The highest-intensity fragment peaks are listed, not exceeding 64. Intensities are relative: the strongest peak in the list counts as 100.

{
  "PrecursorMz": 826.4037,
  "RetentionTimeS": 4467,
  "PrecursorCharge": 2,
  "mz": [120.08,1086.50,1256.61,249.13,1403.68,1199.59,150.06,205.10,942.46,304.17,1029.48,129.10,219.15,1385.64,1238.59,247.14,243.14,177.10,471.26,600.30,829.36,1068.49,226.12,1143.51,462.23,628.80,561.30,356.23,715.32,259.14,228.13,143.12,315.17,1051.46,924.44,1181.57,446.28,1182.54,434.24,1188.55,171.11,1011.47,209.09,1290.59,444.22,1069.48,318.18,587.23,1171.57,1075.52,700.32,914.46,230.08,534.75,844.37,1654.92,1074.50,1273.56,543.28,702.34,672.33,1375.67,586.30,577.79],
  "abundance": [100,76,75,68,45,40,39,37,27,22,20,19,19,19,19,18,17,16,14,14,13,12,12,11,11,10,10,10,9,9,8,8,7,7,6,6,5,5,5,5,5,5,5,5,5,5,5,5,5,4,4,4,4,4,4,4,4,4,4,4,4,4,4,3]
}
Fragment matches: [(150.06, "y1"), (249.13, "y2"), (243.14, "b2"), (356.23, "b3"), (471.26, "b4"), (600.30, "b5"), (715.32, "b6"), (829.36, "b7"), (942.46, "b8"), (1029.48, "b9"), (1086.50, "b10"), (1199.59, "b11"), (1256.61, "b12"), (628.80, "b12^2"), (1403.68, "b13"), (702.34, "b13^2"), (226.12, "b2-NH3"), (924.44, "b8-H2O"), (1011.47, "b9-H2O"), (1068.49, "b10-H2O"), (1069.48, "b10-NH3"), (534.75, "b10-H2O^2"), (1238.59, "b12-H2O"), (914.46, "a8"), (1375.67, "a13"), (143.12, "GI-CO internal"), (171.11, "GI internal"), (177.10, "GF-CO internal"), (205.10, "GF internal"), (219.15, "FV-CO internal"), (228.13, "NL internal"), (230.08, "DN internal"), (247.14, "FV internal"), (304.17, "GFV internal"), (315.17, "NLS internal"), (318.18, "IGF internal")]
Peptide call: NKLDEDNLSGIGFVM
Estimated probability: 99%
Chemical formula: C71H114N18O25S
Monoisotopic mass: 1650.7923 Da
Precursor error: +0.3 ppm
Cleavages seen: 13 of 14
Source protein: Glycylpeptide N-tetradecanoyltransferase (SMACR_07452, A0A8S8ZCQ8)
Location: 556-570
Protein's organism: Sordaria macrospora
Stretches of unproven order: N1-K2

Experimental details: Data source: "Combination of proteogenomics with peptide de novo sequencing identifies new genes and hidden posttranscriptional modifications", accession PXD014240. The sample was sourced from Sordaria macrospora. Experimental condition: strain: R19027 (wild type); genotype: wild type; genome: PRJNA391581; material: mycelium; time: 7 days; medium: BMM liquid medium; method: trypsin digestion, pH 8. Cleavage enzyme: trypsin.